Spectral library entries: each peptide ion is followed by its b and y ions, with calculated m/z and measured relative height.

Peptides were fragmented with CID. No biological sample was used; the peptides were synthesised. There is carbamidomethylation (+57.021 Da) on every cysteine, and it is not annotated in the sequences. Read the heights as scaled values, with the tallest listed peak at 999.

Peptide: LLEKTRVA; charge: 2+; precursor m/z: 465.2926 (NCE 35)
227.175 (20) = b2
345.224 (999) = y3
352.208 (20) = y6++
356.218 (20) = b3
371.235 (20) = b6++
408.751 (30) = y7++
420.769 (130) = b7++
446.272 (40) = y4
574.367 (30) = y5
585.361 (969) = b5
703.410 (60) = y6

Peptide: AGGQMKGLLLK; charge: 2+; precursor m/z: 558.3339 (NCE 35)
186.087 (70) = b3
260.197 (270) = y2
272.197 (20) = y5++
314.146 (90) = b4
372.197 (20) = b8++
373.281 (160) = y3
428.739 (110) = b9++
445.186 (160) = b5
465.794 (50) = y8++
485.281 (60) = b10++
486.365 (50) = y4
494.305 (649) = y9++
522.815 (509) = y10++
543.386 (549) = y5
573.281 (90) = b6
630.303 (40) = b7
671.481 (390) = y6
743.387 (290) = b8
802.522 (450) = y7
856.471 (899) = b9
930.581 (20) = y8
969.555 (999) = b10
987.602 (130) = y9
1044.623 (10) = y10

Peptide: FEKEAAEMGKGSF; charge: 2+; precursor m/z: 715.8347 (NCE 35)
253.118 (20) = y2
277.118 (90) = b2
310.140 (10) = y3
313.652 (10) = y6++
405.213 (40) = b3
413.692 (20) = y8++
438.235 (60) = y4
495.256 (260) = y5
513.732 (10) = y10++
534.256 (200) = b4
561.268 (90) = b10++
577.779 (709) = y11++
589.779 (90) = b11++
605.293 (130) = b5
626.297 (290) = y6
633.295 (999) = b12++
642.300 (260) = y12++
676.330 (240) = b6
755.339 (190) = y7
805.373 (150) = b7
826.376 (230) = y8
897.413 (320) = y9
936.413 (170) = b8
993.435 (90) = b9
1026.456 (250) = y10
1121.530 (90) = b10
1154.551 (100) = y11
1178.551 (20) = b11

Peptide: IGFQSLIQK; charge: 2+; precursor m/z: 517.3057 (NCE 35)
147.113 (30) = y1
171.113 (90) = b2
275.171 (180) = y2
318.181 (170) = b3
358.719 (30) = y6++
388.255 (320) = y3
432.253 (999) = y7++
446.240 (320) = b4
460.764 (70) = y8++
501.340 (210) = y4
533.272 (60) = b5
588.372 (999) = y5
646.356 (180) = b6
716.430 (659) = y6
759.440 (200) = b7
863.499 (420) = y7
887.499 (270) = b8
920.520 (719) = y8

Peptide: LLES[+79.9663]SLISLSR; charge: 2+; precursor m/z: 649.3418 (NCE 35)
227.175 (70) = b2
262.151 (180) = y2
288.179 (10) = y5++
356.218 (60) = b3
375.235 (170) = y3
388.237 (20) = y7++
462.267 (999) = y4
471.736 (30) = y8++
523.216 (30) = b4
536.258 (160) = y9++
575.351 (539) = y5
610.248 (70) = b5
688.435 (100) = y6
723.332 (80) = b6
775.467 (100) = y7
836.417 (100) = b7
923.449 (120) = b8
942.466 (90) = y8
1036.533 (100) = b9
1071.508 (100) = y9
1123.565 (60) = b10

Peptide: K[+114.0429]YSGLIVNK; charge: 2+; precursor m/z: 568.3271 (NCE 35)
261.156 (210) = y2
360.224 (280) = y3
388.719 (20) = b6++
406.208 (390) = b2
473.308 (210) = y4
493.241 (160) = b3
550.262 (40) = b4
586.392 (20) = y5
643.414 (200) = y6
663.346 (130) = b5
730.446 (999) = y7
776.430 (340) = b6
875.499 (330) = b7
893.509 (110) = y8
989.541 (100) = b8

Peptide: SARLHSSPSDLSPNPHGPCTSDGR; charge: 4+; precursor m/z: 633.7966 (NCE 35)
232.140 (130) = y2
283.164 (60) = b5++
315.178 (20) = b3
326.680 (30) = b6++
347.167 (20) = y3
361.826 (150) = y10+++
370.196 (100) = b7++
413.542 (20) = b12+++
425.180 (40) = y8++
428.262 (20) = b4
432.191 (50) = y12+++
445.893 (20) = b13+++
461.202 (20) = y13+++
462.238 (50) = b9++
493.709 (60) = y9++
498.897 (60) = y14+++
519.752 (360) = b10++
535.247 (20) = y5
537.239 (20) = y15+++
542.235 (160) = y10++
561.945 (90) = b16+++
565.320 (130) = b5
566.250 (50) = y16+++
576.294 (240) = b11++
580.952 (70) = b17+++
599.257 (999) = y11++
613.303 (40) = b18+++
619.810 (380) = b12++
647.783 (440) = y12++
652.353 (60) = b6
668.336 (10) = b13++
691.299 (470) = y13++
695.278 (20) = y6
702.308 (30) = y20+++
725.358 (80) = b14++
739.385 (360) = b7
740.003 (150) = y21+++
747.841 (270) = y14++
767.682 (140) = b22+++
773.884 (20) = b15++
786.689 (20) = b23+++
792.331 (100) = y7
805.355 (200) = y15++
842.414 (50) = b16++
849.352 (400) = y8
897.397 (400) = y17++
940.913 (30) = y18++
984.429 (40) = y19++
986.411 (20) = y9
1038.496 (10) = b10
1083.464 (30) = y10
1151.580 (30) = b11
1238.612 (20) = b12

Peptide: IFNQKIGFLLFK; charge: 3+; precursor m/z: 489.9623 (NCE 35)
147.113 (10) = y1
261.160 (210) = b2
294.181 (80) = y2
316.182 (60) = b5++
334.213 (60) = y5++
362.723 (50) = y6++
372.724 (200) = b6++
401.235 (110) = b7++
407.265 (190) = y3
419.265 (70) = y7++
474.769 (70) = b8++
520.349 (170) = y4
531.311 (100) = b9++
547.342 (10) = y9++
587.853 (80) = b10++
604.364 (539) = y10++
631.356 (120) = b5
661.387 (30) = b11++
667.418 (240) = y5
677.898 (190) = y11++
724.439 (999) = y6
744.440 (60) = b6
801.462 (30) = b7
837.523 (50) = y7
948.530 (10) = b8

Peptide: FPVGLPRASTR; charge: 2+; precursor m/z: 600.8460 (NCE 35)
175.119 (111) = y1
245.128 (222) = b2
276.167 (533) = y2
344.197 (200) = b3
363.199 (67) = y3
384.232 (67) = b7++
400.741 (67) = y7++
401.218 (289) = b4
419.750 (22) = b8++
429.251 (400) = y8++
434.236 (266) = y4
463.266 (67) = b9++
478.785 (155) = y9++
513.790 (178) = b10++
514.302 (355) = b5
527.312 (999) = y10++
590.337 (377) = y5
611.355 (44) = b6
687.390 (355) = y6
767.456 (155) = b7
800.474 (155) = y7
838.493 (133) = b8
857.495 (266) = y8
925.525 (89) = b9
956.564 (155) = y9
1026.573 (444) = b10
1053.616 (89) = y10

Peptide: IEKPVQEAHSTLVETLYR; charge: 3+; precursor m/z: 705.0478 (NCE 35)
243.134 (20) = b2
338.182 (10) = y2
371.229 (10) = b3
451.266 (10) = y3
516.777 (60) = b9++
552.314 (50) = y4
560.293 (40) = b10++
609.828 (20) = y10++
610.817 (40) = b11++
645.346 (80) = y11++
667.359 (130) = b12++
681.357 (90) = y5
695.409 (20) = b6
716.893 (20) = b13++
773.897 (10) = y13++
780.425 (130) = y6
781.415 (100) = b14++
823.431 (20) = y14++
824.451 (60) = b7
831.938 (20) = b15++
871.957 (999) = y15++
888.481 (20) = b16++
893.509 (60) = y7
895.488 (30) = b8
936.005 (240) = y16++
970.012 (10) = b17++
994.557 (60) = y8
1000.526 (30) = y17++
1081.589 (100) = y9
1218.648 (20) = y10

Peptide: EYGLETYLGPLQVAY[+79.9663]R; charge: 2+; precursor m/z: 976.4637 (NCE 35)
293.113 (10) = b2
418.149 (180) = y2
463.219 (70) = b4
489.186 (390) = y3
492.239 (30) = y8++
548.781 (50) = y9++
588.254 (310) = y4
592.261 (100) = b5
630.313 (50) = y10++
680.837 (90) = y11++
693.309 (40) = b6
716.313 (70) = y5
745.358 (180) = y12++
801.900 (50) = y13++
829.397 (270) = y6
830.411 (290) = y14++
856.372 (380) = b7
911.942 (100) = y15++
926.450 (959) = y7
969.456 (40) = b8
983.471 (999) = y8
1026.478 (330) = b9
1096.555 (729) = y9
1123.531 (20) = b10
1236.615 (90) = b11
1259.618 (410) = y10
1360.666 (420) = y11
1364.673 (100) = b12
1463.742 (120) = b13
1489.709 (140) = y12
1534.779 (80) = b14
1602.793 (10) = y13
1659.814 (10) = y14
1777.808 (50) = b15

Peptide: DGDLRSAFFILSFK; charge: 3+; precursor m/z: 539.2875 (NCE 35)
173.056 (30) = b2
247.652 (20) = y4++
279.138 (60) = b5++
288.083 (80) = b3
294.181 (50) = y2
304.194 (130) = y5++
322.654 (30) = b6++
358.172 (260) = b7++
377.729 (420) = y6++
381.213 (460) = y3
401.167 (50) = b4
431.706 (370) = b8++
451.263 (430) = y7++
486.781 (40) = y8++
494.297 (999) = y4
505.241 (400) = b9++
530.297 (569) = y9++
557.268 (130) = b5
561.783 (529) = b10++
607.381 (799) = y5
608.348 (440) = y10++
618.325 (250) = b11++
644.300 (50) = b6
661.841 (100) = b12++
664.890 (160) = y11++
715.337 (370) = b7
722.403 (360) = y12++
735.375 (40) = b13++
750.914 (70) = y13++
754.450 (759) = y6
862.405 (340) = b8
901.518 (330) = y7
1009.474 (220) = b9
1059.587 (10) = y9
1122.558 (40) = b10